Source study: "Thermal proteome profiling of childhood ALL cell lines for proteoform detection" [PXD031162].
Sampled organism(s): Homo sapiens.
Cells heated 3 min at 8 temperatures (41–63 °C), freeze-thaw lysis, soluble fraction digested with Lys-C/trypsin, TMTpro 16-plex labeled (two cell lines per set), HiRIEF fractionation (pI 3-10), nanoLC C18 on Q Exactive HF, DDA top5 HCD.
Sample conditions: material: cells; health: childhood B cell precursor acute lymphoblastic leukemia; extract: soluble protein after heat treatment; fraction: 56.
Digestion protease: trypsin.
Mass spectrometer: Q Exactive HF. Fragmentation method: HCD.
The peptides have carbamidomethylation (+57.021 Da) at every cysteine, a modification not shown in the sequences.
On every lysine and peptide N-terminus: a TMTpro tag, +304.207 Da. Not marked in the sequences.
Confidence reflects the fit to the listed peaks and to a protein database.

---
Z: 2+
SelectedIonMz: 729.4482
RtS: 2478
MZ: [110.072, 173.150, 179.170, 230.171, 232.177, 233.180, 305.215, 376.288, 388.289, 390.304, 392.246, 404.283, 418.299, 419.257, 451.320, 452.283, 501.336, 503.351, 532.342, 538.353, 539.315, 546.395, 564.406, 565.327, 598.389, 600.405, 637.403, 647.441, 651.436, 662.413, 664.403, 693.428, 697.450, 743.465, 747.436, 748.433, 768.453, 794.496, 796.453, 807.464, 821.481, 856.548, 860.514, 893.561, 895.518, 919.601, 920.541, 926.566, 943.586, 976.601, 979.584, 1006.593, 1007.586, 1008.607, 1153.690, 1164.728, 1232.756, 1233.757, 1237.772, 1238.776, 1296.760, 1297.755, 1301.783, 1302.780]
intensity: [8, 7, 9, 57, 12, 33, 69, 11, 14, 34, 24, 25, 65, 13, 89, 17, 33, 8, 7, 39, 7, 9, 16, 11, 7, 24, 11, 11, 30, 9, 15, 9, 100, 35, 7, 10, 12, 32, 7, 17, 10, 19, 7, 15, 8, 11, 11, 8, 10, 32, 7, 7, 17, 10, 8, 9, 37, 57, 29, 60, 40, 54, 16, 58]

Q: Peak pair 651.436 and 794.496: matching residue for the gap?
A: Peak-to-peak difference 143.060; matches glutamate (E) with methylation, residue mass 143.058.

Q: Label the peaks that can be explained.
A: 451.320: y_1+ +K, 538.353: y_2+ +S, 651.436: y_3+ +L, 794.496: y_4+ +E[+14.0157], 893.561: y_5+ +V, 418.299: b_1+ +L, 664.403: b_3+ +M[+15.9949]V, 807.464: b_4+ +E[+14.0157], 920.541: b_5+ +L, 1007.586: b_6+ +S, 976.601: y_6-CH4SO+, 501.336: b_2-CH4SO+, 600.405: b_3-CH4SO+, 743.465: b_4-CH4SO+, 856.548: b_5-CH4SO+, 943.586: b_6-CH4SO+, 390.304: a_1+, 979.584: a_6+, 697.450: precursor-CH4SO++, 305.215: tag ion

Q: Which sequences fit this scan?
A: LM[+15.9949]VE[+14.0157]LSK (probable)